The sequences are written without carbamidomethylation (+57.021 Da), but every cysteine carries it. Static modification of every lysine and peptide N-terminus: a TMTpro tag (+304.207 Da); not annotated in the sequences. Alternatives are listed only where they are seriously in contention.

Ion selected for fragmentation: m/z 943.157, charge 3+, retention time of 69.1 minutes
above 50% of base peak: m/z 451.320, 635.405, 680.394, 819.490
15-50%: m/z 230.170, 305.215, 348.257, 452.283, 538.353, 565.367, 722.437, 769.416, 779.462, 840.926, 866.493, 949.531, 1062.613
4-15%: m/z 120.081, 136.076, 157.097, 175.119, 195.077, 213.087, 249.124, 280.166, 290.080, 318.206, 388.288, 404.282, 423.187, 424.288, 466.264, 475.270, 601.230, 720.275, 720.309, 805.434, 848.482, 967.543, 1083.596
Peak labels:
120.081 Imm-F
136.076 Imm-Y
290.080 CE internal
305.215 tag ion
318.206 y3^2
424.288 a1
451.320 y1
452.283 b1
538.353 y2
565.367 b2
635.405 y3
680.394 b3
722.437 y4
779.462 b4
819.490 y5
848.482 b5-H2O
866.493 b5
949.531 b6-H2O
967.543 b6
1062.613 b7-H2O
1083.596 y7
Sequences that fit:
- FIDVSTLCEM(ox)LDYTPSPSK, near certain
Modified residues: oxidation on M10
Chemical formula: C113[13C]14H201N23[15N]4O40S2
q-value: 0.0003
Source protein: Mannose-6-phosphate isomerase (Mpi, Q68FX1)
Taxon: Rattus norvegicus
Measured neutral mass: 2826.449 Da
Order not shown by the fragments: L7-D12, Y13-T14

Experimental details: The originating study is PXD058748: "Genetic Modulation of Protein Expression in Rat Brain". Origin (species): Rattus norvegicus. Conditions of this sample: material: whole brain. The digestion used trypsin. How were the spectra acquired? On Orbitrap Fusion, using HCD.